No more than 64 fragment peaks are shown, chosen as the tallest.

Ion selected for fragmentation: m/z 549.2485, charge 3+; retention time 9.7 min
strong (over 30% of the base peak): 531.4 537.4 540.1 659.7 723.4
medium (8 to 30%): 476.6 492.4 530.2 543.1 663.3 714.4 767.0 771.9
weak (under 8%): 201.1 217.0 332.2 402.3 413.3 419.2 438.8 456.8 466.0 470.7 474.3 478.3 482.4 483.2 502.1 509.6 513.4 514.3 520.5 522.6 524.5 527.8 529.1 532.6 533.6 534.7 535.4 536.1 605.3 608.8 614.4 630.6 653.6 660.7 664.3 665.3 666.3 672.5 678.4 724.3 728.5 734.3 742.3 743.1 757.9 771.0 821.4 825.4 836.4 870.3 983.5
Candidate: LSTQHEESADEQKGS, very strong
Modifications: none
Formula: C65H104N20O30
Monoisotopic mass: 1644.7227 Da
Error: +0.6 ppm
Share of listed intensity explained: 39%
Bonds covered: 9 of 14
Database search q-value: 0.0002
Peptide ends: one end was not made by the enzyme
Assignments: 540.1: y10++, 723.4: y13++, 767.0: y14++, 663.3: y6, 530.2: y5-H2O, 714.4: y13-H2O++, 476.6: y13-H2O+++, 492.4: b9++, 771.0: b14++, 419.2: y4, 664.3: y6 13C, 614.4: b11++, 821.4: y8, 734.3: y7, 456.8: b8++, 201.1: b2, 608.8: y11++, 825.4: b7, 983.5: b9

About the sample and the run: Sample conditions: run type: standard; material: synthetic tryptic peptide pool. Fragmentation: CID; instrument: Orbitrap Fusion ETD. Fragment tolerance: 0.5 m/z. The peptides are synthetic standards.